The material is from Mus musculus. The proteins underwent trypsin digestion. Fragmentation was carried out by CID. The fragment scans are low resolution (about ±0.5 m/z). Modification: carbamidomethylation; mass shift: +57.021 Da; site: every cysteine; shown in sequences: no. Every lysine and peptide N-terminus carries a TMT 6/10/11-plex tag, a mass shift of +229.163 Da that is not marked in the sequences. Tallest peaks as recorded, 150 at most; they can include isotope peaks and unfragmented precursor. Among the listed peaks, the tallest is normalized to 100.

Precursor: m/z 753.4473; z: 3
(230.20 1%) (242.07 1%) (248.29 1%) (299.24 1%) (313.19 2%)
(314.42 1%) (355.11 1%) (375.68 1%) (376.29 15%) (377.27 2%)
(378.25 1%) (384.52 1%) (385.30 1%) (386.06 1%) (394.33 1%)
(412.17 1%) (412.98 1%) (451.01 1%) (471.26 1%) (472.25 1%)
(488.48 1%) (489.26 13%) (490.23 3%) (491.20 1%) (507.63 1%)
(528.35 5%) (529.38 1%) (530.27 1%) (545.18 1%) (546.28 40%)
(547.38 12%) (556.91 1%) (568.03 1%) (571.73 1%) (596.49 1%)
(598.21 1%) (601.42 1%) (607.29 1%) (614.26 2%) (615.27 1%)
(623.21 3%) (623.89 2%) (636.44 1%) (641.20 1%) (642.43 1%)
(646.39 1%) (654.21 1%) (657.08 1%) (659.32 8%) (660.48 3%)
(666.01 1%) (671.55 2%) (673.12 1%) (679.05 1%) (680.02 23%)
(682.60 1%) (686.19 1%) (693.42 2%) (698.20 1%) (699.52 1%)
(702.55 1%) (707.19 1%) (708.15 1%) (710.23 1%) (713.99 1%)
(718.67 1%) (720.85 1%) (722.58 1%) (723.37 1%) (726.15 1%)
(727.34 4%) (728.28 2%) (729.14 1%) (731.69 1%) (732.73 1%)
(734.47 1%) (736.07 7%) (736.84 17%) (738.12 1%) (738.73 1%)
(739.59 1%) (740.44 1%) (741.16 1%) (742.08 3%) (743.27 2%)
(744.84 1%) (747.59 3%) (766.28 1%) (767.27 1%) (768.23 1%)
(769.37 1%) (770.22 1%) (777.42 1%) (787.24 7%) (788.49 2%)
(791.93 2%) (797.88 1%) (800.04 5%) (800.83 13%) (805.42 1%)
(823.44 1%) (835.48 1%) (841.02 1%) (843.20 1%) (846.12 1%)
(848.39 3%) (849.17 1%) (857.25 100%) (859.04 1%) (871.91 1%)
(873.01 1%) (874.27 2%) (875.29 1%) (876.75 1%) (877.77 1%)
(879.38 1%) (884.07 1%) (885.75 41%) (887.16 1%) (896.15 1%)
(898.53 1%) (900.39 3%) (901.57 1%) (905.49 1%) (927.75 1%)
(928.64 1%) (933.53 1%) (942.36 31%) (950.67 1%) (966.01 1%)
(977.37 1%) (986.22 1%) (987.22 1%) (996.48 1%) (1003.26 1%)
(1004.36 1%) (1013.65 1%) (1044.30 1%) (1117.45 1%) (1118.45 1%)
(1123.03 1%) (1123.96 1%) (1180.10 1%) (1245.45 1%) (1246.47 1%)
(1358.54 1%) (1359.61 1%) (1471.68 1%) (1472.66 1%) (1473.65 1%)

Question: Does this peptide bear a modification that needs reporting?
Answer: No, none.

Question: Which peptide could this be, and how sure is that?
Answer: NNGVLFENQLLQIGLK
Confidence: very strong, 99%

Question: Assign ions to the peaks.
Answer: 376.29 [y1]; 377.27 [y1 isotope]; 489.26 [y2]; 490.23 [y2 isotope]; 528.35 [y3-H2O]; 529.38 [y3-H2O isotope]; 546.28 [y3]; 547.38 [y3 isotope]; 623.21 [b9^2]; 659.32 [y4]; 660.48 [y4 isotope]; 680.02 [b10^2]; 727.34 [b5]; 728.28 [b5 isotope]; 736.84 [b11^2]; 747.59 [precursor-H2O^3]; 787.24 [y5]; 800.83 [b12^2]; 857.25 [b13^2]; 885.75 [b14^2]; 900.39 [y6]; 901.57 [y6 isotope]; 942.36 [b15^2]

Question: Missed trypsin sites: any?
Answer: Count: 0.

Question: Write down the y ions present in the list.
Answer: y1, y2, y3, y4, y5 and y6.